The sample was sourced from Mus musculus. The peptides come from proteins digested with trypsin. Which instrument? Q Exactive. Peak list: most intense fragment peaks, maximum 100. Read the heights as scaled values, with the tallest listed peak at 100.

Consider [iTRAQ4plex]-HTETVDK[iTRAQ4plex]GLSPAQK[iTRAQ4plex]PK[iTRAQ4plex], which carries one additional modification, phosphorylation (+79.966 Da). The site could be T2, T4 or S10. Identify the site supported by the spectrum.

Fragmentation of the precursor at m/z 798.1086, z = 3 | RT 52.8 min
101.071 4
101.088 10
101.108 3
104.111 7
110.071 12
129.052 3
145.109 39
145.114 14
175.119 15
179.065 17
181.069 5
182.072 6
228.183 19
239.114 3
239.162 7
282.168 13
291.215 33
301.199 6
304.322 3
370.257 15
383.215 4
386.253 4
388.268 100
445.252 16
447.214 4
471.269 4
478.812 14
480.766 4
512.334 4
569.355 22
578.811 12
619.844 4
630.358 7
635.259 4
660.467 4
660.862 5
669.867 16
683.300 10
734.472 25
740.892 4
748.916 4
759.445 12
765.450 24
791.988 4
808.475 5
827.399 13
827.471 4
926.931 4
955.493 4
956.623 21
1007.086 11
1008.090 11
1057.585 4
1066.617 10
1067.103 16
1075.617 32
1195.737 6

Position of the modification: S10. Written out: [iTRAQ4plex]-HTETVDK[iTRAQ4plex]GLS[Phospho]PAQK[iTRAQ4plex]PK[iTRAQ4plex]. When tested against b8^2 at 578.811 and b6 at 827.399, the placement at S10 holds and the placement at T4 does not. The site that agrees with b2 at 383.215, b8^2 at 578.811 and b6 at 827.399 is S10 and not T2.

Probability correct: 99%
Explained peaks:
291.215 y1
388.268 y2
660.467 y3
956.623 y6
478.812 y6^2
282.168 b1
383.215 b2
827.399 b6
578.811 b8^2
370.257 y2-H2O
386.253 y4-NH3^2
1195.737 y9-H3PO4
734.472 y10-H3PO4^2
791.988 y11-H3PO4^2
1007.086 y15-H3PO4^2
669.867 b10-H3PO4^2
765.450 p-H3PO4^3
445.252 internal DK[iTRAQ4plex]G
569.355 internal PAQK[iTRAQ4plex]
101.071 imm(Q)
110.071 imm(H)
145.109 whole tag